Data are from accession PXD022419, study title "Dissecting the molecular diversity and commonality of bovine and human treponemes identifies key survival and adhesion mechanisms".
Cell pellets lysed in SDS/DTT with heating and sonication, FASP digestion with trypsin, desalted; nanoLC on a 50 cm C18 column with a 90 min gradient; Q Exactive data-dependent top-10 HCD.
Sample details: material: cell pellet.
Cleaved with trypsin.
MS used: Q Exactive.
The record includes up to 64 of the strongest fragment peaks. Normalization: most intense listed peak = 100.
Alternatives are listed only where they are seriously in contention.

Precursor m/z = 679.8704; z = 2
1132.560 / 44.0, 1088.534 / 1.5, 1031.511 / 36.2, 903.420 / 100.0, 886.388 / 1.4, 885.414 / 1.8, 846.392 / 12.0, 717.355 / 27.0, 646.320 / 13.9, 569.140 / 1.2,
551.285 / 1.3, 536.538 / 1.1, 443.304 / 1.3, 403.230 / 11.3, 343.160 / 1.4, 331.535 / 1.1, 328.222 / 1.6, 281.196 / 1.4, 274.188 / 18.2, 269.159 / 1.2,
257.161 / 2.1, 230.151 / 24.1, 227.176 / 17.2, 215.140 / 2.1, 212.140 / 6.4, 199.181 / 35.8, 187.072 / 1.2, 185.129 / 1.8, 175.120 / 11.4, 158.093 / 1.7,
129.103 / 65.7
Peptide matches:
- LITKGEAGADEVR - 99%
Modifications: none
Chemical formula: C57H99N17O21
Calculated monoisotopic mass: 1357.7201 Da
Protein: 5'-nucleotidase, C-terminal domain protein (Modular protein) (FUT82_02800, A0A0B7GW18)
Protein positions: 52-64
Neutral mass: 1357.726 Da
Stretches of unproven order: G8-D10
Ion assignments:
| m/z | ion |
|---|---|
| 158.093 | y(1)-NH3 |
| 175.120 | y(1) |
| 187.072 | int(GE) |
| 199.181 | a(2) |
| 212.140 | int(TK-H2O) |
| 215.140 | int(IT) |
| 227.176 | b(2) |
| 230.151 | int(TK) |
| 257.161 | y(2)-NH3 |
| 274.188 | y(2) |
| 328.222 | b(3) |
| 403.230 | y(3) |
| 646.320 | y(6) |
| 717.355 | y(7) |
| 846.392 | y(8) |
| 885.414 | y(9)-H2O |
| 886.388 | y(9)-NH3 |
| 903.420 | y(9) |
| 1031.511 | y(10) |
| 1132.560 | y(11) |